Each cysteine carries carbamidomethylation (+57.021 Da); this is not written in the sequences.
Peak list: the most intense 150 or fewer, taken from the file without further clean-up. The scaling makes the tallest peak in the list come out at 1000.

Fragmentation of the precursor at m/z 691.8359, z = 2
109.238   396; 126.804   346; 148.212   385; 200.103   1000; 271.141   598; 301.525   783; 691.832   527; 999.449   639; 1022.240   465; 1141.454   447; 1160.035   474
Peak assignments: 999.449: y8; 200.103: b3 +AAG; 271.141: b4 +A; 691.832: precursor++
Proposed peptide: AAGAIGEKDEHER - 90%
Precursor neutral mass: 1381.657 Da

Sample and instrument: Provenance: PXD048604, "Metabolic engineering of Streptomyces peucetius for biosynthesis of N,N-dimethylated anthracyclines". The biological source of the sample is Streptomyces peucetius subsp. caesius. Protease for the digest: trypsin. Which instrument and fragmentation? Q Exactive HF and HCD.